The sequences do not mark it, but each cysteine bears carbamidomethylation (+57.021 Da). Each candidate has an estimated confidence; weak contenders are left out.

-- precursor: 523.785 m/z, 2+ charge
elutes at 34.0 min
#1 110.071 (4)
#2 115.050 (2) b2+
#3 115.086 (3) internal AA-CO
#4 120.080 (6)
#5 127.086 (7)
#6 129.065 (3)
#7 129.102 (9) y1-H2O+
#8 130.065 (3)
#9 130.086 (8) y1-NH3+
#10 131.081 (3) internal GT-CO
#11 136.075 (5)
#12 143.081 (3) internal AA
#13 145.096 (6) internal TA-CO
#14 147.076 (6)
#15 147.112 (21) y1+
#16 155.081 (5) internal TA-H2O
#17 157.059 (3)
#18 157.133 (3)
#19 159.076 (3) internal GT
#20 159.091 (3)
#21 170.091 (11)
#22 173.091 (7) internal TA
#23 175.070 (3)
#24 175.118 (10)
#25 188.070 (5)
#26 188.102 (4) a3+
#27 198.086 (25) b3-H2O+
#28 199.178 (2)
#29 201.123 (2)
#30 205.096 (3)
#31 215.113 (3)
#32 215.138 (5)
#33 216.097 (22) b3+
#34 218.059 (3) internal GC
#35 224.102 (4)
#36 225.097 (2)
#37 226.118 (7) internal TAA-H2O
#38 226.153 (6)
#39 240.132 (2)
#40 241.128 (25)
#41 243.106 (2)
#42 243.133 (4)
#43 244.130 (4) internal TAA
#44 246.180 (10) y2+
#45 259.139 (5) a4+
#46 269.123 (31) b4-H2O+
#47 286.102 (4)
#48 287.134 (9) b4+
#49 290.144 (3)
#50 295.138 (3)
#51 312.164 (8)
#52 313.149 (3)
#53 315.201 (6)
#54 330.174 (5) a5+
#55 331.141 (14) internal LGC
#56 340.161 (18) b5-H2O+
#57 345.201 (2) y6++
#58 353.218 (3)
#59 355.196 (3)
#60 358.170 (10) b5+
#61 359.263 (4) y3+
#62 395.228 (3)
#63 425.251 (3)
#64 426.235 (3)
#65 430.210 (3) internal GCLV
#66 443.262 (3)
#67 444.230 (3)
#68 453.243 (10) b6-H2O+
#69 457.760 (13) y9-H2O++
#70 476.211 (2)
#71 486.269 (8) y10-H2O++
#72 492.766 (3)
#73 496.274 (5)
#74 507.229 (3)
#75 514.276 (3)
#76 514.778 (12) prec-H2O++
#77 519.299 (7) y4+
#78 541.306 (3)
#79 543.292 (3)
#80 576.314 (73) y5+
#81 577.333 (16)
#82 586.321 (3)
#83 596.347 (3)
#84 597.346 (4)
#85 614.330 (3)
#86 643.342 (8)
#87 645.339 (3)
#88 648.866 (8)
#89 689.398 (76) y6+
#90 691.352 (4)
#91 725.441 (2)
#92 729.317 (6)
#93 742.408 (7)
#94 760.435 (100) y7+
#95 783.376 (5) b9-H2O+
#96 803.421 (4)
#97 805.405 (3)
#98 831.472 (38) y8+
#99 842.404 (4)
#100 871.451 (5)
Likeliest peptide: GGTAALGCLVK - confident, 99%
Modified residues: only the fixed ones
Intensity explained: 68%
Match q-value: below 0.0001
Precursor neutral mass: 1045.555 Da
Stretches of unproven order: none

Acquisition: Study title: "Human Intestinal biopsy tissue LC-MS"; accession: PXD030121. Origin (species): Homo sapiens. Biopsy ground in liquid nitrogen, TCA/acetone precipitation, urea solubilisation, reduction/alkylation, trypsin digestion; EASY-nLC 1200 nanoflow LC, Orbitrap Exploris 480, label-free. The peptides result from digestion with trypsin. Mass spectrometer Orbitrap Exploris 480, fragmentation HCD.